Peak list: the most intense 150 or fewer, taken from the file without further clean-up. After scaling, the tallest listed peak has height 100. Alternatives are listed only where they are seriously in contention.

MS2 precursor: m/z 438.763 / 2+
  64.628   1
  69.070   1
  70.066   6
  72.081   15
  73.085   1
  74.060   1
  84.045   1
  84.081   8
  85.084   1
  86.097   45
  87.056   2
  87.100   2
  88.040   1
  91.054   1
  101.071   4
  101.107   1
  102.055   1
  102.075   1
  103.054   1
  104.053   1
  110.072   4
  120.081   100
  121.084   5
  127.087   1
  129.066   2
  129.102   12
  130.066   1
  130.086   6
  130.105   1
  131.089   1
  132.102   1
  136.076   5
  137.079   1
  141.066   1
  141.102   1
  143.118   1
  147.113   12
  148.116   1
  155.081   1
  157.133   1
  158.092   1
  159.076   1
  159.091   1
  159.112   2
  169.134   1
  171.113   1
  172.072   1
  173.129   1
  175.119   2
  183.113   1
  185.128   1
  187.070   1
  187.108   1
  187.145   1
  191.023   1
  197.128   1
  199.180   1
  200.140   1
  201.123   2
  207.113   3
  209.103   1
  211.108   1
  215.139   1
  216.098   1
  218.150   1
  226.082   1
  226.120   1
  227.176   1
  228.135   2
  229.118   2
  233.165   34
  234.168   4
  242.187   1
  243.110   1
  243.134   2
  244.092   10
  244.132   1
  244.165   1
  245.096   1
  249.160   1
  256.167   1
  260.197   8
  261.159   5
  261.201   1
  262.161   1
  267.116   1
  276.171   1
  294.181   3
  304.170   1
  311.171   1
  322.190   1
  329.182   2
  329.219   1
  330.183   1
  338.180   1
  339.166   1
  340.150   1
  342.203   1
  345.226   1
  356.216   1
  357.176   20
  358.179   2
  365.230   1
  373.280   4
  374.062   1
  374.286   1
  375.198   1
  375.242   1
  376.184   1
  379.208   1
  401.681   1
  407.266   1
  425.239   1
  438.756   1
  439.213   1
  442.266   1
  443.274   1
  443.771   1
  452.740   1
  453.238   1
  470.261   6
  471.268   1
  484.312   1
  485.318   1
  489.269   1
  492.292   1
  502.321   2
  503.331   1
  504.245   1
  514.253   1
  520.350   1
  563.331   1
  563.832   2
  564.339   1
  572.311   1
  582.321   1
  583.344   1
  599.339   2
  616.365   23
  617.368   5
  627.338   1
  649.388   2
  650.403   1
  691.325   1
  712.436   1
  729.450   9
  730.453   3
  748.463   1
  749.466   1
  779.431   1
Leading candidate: GAVEIIFK
Est. probability: 90%
PTMs: none; Calculated mass: 875.5117 Da; Explained intensity: 60%; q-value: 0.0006; Precursor neutral mass: 875.511 Da; Order taken from the database: G1-A2
Identified fragments:
y1 147.11
y2 294.18
y3 407.27
y4 520.35
y5 649.39
y6 748.46
b2 129.07
b3 228.14
b4 357.18
b5 470.26
b6 583.34
y1-H2O 129.10
y1-NH3 130.09
y2-H2O 276.17
b4-H2O 339.17
a2 101.07
a3 200.14
a4 329.18
a5 442.27
int(AV-CO) 143.12
int(AV) 171.11
int(II-CO) 199.18
int(VE-CO) 201.12
int(VE-H2O) 211.11
int(EI-CO) 215.14
int(II) 227.18
int(VE) 229.12
int(EI) 243.13
int(VEI) 342.20
int(EII) 356.22
Imm-V 72.08
Imm-E-H2O 84.05
Imm-K-NH3 84.08
Imm-L/I 86.10
Imm-K 101.11
Imm-E 102.06
Imm-F 120.08
Imm-V isotope 73.09
Imm-K-NH3 isotope 85.08
Imm-L/I isotope 87.10
a2 isotope 102.08
Imm-F isotope 121.08
y1-H2O isotope 130.11
y1-NH3 isotope 131.09
y1 isotope 148.12
a4 isotope 330.18
b4 isotope 358.18
b5 isotope 471.27
y6 isotope 749.47
Probably co-isolated: FLNELIK (2+, m/z 438.76): y2 260.20, b2 261.16, y3 373.28, y4 502.32, b4 504.25, y5 616.37, y6 729.45

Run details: Species listed for the study: Homo sapiens and Mus musculus. Enzyme: trypsin. Instrument of acquisition: Q Exactive.